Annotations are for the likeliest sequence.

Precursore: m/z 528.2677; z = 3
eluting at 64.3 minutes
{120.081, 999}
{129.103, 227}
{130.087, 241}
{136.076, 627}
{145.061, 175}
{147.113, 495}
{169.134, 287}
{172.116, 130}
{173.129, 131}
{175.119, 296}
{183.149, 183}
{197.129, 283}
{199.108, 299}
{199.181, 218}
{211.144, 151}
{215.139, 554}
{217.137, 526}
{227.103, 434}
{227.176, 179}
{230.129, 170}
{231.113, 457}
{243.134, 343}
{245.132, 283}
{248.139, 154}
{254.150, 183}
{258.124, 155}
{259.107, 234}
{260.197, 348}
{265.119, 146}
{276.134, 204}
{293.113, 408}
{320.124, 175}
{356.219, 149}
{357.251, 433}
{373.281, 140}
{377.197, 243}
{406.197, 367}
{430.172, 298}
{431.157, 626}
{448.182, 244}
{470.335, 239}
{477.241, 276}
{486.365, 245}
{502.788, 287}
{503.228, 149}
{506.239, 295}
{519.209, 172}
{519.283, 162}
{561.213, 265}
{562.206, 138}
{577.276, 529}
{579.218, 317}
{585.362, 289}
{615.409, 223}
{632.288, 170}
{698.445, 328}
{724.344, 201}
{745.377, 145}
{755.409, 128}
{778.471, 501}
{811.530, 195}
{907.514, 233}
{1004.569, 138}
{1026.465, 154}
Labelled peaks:
147.113	y1
260.197	y2
373.281	y3
486.365	y4
615.409	y5
778.471	y6
907.514	y7
1004.569	y8
502.788	y8^2
276.134	b2
448.182	b4
579.218	b5
129.103	y1-H2O
130.087	y1-NH3
258.124	b2-H2O
259.107	b2-NH3
430.172	b4-H2O
431.157	b4-NH3
561.213	b5-H2O
248.139	a2
320.124	int FN(+0.98)G
356.219	int ELL
406.197	int YEL
519.209	int PEYE
519.283	int YELL
632.288	int PEYEL
745.377	int PEYELL
120.081	F immonium
136.076	Y immonium
Possible identities:
1) QFN(+0.98)GMPEYELLIK | 0.95
Monoisotopic mass: 1581.7749 Da; Matched intensity: 48%; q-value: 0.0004; Order not shown by the fragments: Q1-F2, N3-G4

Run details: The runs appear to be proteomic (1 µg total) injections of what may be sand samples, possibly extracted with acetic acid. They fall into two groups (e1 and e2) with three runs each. The protease used was trypsin. Fragment ions were generated by HCD.